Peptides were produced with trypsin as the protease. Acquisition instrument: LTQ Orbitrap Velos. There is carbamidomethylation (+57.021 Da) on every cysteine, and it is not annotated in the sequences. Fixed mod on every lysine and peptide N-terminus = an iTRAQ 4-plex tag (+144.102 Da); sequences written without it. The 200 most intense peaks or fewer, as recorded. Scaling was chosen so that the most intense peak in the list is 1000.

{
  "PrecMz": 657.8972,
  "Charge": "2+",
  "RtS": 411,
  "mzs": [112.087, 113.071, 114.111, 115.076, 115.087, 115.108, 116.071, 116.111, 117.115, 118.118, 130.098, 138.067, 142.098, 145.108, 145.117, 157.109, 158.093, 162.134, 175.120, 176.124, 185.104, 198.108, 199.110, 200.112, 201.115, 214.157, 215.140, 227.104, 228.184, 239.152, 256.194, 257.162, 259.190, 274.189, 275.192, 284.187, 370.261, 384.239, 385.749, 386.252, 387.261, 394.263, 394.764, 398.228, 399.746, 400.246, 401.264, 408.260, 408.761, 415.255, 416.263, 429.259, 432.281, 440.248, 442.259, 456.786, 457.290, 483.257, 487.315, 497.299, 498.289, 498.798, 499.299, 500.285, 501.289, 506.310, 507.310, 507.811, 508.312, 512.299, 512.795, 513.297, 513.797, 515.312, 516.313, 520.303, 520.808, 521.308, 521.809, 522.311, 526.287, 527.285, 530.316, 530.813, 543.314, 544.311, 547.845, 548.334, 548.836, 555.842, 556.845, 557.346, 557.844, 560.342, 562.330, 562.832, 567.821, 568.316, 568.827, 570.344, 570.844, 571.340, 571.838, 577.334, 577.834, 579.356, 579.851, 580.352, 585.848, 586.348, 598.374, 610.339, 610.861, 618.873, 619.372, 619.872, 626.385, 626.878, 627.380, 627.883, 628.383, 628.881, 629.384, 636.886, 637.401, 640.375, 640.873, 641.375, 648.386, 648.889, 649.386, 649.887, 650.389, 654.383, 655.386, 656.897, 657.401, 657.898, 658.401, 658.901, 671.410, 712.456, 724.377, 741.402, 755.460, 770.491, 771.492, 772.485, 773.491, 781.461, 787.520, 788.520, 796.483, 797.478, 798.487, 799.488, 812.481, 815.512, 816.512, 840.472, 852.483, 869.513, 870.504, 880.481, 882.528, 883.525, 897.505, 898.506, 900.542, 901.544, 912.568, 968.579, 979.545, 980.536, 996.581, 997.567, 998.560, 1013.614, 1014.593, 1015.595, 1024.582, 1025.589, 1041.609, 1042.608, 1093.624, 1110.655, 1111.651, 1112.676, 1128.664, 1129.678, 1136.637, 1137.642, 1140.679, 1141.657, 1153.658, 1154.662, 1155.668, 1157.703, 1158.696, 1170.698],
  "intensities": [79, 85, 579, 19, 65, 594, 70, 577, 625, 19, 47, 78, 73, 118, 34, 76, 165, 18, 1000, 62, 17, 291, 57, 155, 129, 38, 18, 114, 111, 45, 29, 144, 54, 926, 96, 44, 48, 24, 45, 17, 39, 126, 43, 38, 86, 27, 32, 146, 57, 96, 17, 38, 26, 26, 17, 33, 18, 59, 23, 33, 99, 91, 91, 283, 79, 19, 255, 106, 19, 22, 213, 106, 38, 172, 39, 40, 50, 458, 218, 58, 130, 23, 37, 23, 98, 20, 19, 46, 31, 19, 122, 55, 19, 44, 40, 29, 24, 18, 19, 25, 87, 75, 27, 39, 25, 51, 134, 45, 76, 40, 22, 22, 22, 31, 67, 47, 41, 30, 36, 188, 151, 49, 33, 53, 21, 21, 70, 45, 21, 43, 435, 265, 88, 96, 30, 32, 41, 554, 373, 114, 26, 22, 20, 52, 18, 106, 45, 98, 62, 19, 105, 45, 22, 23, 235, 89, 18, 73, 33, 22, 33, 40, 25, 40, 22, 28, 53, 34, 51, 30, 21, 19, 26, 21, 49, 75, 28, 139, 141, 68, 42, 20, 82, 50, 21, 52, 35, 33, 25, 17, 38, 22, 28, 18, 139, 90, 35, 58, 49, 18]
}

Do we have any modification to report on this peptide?
No.

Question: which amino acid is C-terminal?
Residue: arginine (R).

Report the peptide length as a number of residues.
Residues: 8.

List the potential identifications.
RNQKPEVR
Assignment confidence: 0.99

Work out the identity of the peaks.
imm R-NH3 112.087, reporter 114.111, reporter 115.108, reporter 116.111, reporter 117.115, reporter M+1 118.118, tag ion 145.108, y1-H2O 157.109, y1-NH3 158.093, y1 175.120, y1 M+1 176.124, int PE-CO 199.110, int PE 227.104, y2-NH3 257.162, y2 274.189, y2 M+1 275.192, int KP 370.261, a2 387.261, b2-NH3 398.228, b4-NH3 2+ 399.746, b4-NH3 2+ M+1 400.246, int QK 401.264, b4 2+ 408.260, b4 2+ M+1 408.761, b2 415.255, b2 M+1 416.263, y6-NH3 2+ 442.259, b5 2+ 456.786, b5 2+ M+1 457.290, y4-NH3 483.257, int KPE 499.299, y4 500.285, y4 M+1 501.289, b6-H2O 2+ 512.299, b6-NH3 2+ 512.795, b6-NH3 2+ M+1 513.297, b6-NH3 2+ M+2 513.797, int NQK 515.312, int NQK M+1 516.313, b6 2+ 521.308, b6 2+ M+1 521.809, b6 2+ M+2 522.311, b3-NH3 526.287, b3-NH3 M+1 527.285, b3 543.314, b3 M+1 544.311, b7-NH3 2+ 562.330, b7-NH3 2+ M+1 562.832, b7 2+ 570.844, b7 2+ M+1 571.340, b7 2+ M+2 571.838, int KPEV 598.374, prec-H2O 2+ 648.889, prec-NH3 2+ 649.386, prec-NH3 2+ M+1 649.887, prec-NH3 2+ M+2 650.389, prec 2+ 657.898, prec 2+ M+1 658.401, prec 2+ M+2 658.901, y5-NH3 755.460, y5 772.485, y5 M+1 773.491, a4 787.520, a4 M+1 788.520, b4-NH3 798.487, b4-NH3 M+1 799.488, b4 815.512, b4 M+1 816.512, y6-H2O 882.528, y6 900.542, y6 M+1 901.544, b5 912.568, y7-H2O 996.581, y7-NH3 997.567, y7-NH3 M+1 998.560, a6 1013.614, y7 1014.593, y7 M+1 1015.595, b6-NH3 1024.582, b6-NH3 M+1 1025.589, b6 1041.609, b6 M+1 1042.608, a7 1112.676, b7 1140.679

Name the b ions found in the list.
b2, b3, b4, b5, b6 and b7.

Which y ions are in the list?
y1, y2, y4, y5, y6 and y7.